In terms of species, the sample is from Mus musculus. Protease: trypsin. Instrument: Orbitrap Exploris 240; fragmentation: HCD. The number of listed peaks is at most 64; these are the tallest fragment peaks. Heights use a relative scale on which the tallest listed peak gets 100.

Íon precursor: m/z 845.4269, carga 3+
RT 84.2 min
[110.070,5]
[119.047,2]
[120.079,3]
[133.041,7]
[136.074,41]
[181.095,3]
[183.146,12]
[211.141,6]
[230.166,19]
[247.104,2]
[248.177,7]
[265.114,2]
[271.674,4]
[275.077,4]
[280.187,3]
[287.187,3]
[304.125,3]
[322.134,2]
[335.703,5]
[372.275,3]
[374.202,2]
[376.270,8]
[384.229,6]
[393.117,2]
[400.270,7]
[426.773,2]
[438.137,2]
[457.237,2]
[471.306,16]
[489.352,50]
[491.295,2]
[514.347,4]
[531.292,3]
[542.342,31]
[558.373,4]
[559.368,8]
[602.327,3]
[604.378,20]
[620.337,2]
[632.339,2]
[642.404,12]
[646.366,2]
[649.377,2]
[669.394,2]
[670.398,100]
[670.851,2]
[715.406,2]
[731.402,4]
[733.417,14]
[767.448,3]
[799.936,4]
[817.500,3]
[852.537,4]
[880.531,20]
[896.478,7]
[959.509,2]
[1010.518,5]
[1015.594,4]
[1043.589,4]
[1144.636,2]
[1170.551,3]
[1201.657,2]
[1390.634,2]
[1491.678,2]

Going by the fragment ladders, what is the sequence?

The 3+ precursor ion, m/z 845.4269, has neutral mass 2533.259 Da.

Stepping through the y ions from the C-terminus, beginning from water plus a proton (19.018):
y2 489.352: +470.334 = a mass that would fit K(+229.16) + L/I
y3 604.378: +115.026 = possibly D
y4 733.417: +129.039 = E
y5 896.478: +163.061 = Y
y6 1010.518: +114.040 = N
y7 1170.551: +160.033 = C(+57.02)
y9 1390.634: +220.083 = a mass that would fit G + Y
y10 1491.678: +101.044 = T
The whole peptide (MH+) lies 1042.59 above the last y ion, matching residues not identified by this step

Series: b; read from: N-terminus; start: a proton (1.007):
b1 287.187: +286.180 = G with the terminal +229.16
b2 400.270: +113.083 = L/I
b3 471.306: +71.036 = A
b4 542.342: +71.036 = A
b5 670.398: +128.056 = Q
b6 767.448: +97.050 = P
b7 880.531: +113.083 = L/I
b8 1043.589: +163.058 = Y
b9 1144.636: +101.047 = T
b10 1201.657: +57.021 = G

The complement of y 1170.551 lies 163.07 from b 1201.657: Y

From these steps alone: [+229.1629]-GLAAQPLYTGYC[+57.0215]NYE{115.026}{470.334}. Read L as L or I.

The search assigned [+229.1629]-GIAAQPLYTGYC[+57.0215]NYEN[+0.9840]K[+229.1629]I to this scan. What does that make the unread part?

115.026 = N[+0.9840] (calculated 115.027)
470.334 = K[+229.1629]I (calculated 470.342)
Its calculated mass is 2533.293 Da, and the precursor gives 2533.259.

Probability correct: 0.99
Fragment matches:
  133.04 Imm-C(cam)
  136.07 Imm-Y
  183.15 PL-CO internal
  211.14 PL internal
  230.17 tag ion
  247.10 YT-H2O internal
  265.11 YT internal
  275.08 C[+57.0215]N internal
  287.19 b(1)
  304.13 YTG-H2O internal
  322.13 YTG internal
  372.28 a(2)
  374.20 PLY internal
  400.27 b(2)
  438.14 YC[+57.0215]N internal
  471.31 b(3)
  489.35 y(2)
  514.35 a(4)
  542.34 b(4)
  602.33 EN[+0.9840]K[+229.1629] internal
  604.38 y(3)
  642.40 a(5)
  670.40 b(5)
  715.41 y(4)-H2O
  733.42 y(4)
  767.45 b(6)
  852.54 a(7)
  880.53 b(7)
  896.48 y(5)
  1010.52 y(6)
  1015.59 a(8)
  1043.59 b(8)
  1144.64 b(9)
  1170.55 y(7)
  1201.66 b(10)
  1390.63 y(9)
  1491.68 y(10)